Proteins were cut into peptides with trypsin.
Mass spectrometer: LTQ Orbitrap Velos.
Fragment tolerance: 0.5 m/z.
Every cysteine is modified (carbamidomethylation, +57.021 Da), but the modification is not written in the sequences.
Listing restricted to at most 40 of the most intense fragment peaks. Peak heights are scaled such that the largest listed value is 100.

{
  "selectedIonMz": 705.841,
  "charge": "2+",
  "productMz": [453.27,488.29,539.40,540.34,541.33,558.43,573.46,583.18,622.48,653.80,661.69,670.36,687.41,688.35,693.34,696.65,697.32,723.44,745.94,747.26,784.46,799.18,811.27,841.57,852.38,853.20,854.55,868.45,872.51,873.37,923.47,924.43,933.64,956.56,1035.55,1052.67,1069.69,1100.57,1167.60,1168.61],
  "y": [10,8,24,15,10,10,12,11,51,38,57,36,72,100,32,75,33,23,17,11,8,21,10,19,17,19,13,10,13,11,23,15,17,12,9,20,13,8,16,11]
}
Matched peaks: b4 at 488.29 | y4 at 539.40 | b6-H2O at 670.36 | b6 at 688.35 | precursor-H2O²⁺ at 696.65 | y6 at 723.44 | y7 at 852.38 | b8-H2O at 854.55 | b8 at 872.51 | y8 at 923.47 | y8+i at 924.43 | b9 at 1035.55 | y9 at 1052.67 | y10 at 1167.60 | y10+i at 1168.61
Interpretation: (fo)-SKDEAEALYQTK
Posterior probability: 0.50
Close rivals: S(fo)KDEAEALYQTK (prob. 0.30)
Positional isomers that this scan does not fully resolve.